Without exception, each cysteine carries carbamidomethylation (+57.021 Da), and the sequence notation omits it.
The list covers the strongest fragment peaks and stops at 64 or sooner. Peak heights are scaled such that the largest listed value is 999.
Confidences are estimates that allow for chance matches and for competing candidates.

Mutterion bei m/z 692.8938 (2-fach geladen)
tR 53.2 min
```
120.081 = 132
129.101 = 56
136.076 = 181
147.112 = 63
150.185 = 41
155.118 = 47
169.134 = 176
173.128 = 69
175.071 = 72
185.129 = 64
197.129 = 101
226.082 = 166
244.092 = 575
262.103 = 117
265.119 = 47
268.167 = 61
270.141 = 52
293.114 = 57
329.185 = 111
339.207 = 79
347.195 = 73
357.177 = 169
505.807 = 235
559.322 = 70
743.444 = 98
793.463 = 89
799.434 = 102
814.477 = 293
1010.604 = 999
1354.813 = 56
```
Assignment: SSSIPVAAIQAAAAK, high
Modifications: none | Chemical formula: C60H105N17O20 | Calculated mass: 1383.7722 Da | Explained intensity: 71% | Cleavages seen: 7 of 14 | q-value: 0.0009 | Protein match: Endo-chitosanase C (csnC, Q2U5P1) | Organism: Aspergillus oryzae | Precursor neutral mass: 1383.773 Da | Cleavage: one end was not made by the enzyme
Peak identities:
  129.10 y1-18
  147.11 y1
  169.13 internal PV-28
  175.07 b2
  185.13 internal AI
  197.13 internal PV
  244.09 b3-18
  262.10 b3
  268.17 internal PVA
  357.18 b4-18
  505.81 y11^2
  559.32 y6
  743.44 y8
  814.48 y9
  1010.60 y11

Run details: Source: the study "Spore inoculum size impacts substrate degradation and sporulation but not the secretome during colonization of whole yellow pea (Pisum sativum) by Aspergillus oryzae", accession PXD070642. Species listed for the study: Lathyrus oleraceus and Aspergillus oryzae RIB40. Experimental condition: material: aqueous extract of colonized pea; time: 7 days; medium: whole yellow pea (solid-state fermentation). Protein digestion was performed with trypsin. The measurements were made on Orbitrap Exploris 480.